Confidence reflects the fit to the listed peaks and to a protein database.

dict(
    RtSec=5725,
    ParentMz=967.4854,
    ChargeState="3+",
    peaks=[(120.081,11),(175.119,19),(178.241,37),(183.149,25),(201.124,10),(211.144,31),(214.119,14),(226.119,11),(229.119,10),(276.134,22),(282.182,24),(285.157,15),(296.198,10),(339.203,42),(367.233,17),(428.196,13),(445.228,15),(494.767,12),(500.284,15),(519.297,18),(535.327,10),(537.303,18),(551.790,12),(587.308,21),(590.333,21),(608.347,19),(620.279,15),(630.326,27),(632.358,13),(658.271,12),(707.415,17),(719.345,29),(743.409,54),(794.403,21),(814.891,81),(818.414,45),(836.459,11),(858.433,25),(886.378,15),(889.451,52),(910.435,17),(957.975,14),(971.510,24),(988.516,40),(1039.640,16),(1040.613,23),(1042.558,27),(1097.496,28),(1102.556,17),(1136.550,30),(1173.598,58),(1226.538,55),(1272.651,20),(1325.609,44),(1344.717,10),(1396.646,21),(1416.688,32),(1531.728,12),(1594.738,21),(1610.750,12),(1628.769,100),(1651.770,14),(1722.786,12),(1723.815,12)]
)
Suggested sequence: ADAPHQVVAVNAVPDGWMALDIGPETAR (prob. 99%)
Calculated mass: 2899.4287 Da
Error: +2.0 ppm
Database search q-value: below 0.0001
What each peak is:
y1 175.119
y6 630.326
y7 743.409
y8 858.433
y9 971.510
y10 1042.558
y13 1416.688
y14 1531.728
y15 1628.769
y15++ 814.891
b6 620.279
b7 719.345
b8 818.414
b9 889.451
b9++ 445.228
b10 988.516
b10++ 494.767
b11 1102.556
b11++ 551.790
b12 1173.598
b12++ 587.308
b13 1272.651
y15-H2O 1610.750
internal LD-CO 201.124
internal VN 214.119
internal LD 229.119
internal AVN 285.157

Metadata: The sample derives from Moorella thermoacetica ATCC 39073. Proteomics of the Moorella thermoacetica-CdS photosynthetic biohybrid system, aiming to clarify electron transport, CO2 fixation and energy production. Protein digestion was performed with trypsin. MS/MS on Orbitrap Fusion Lumos, fragmentation by HCD.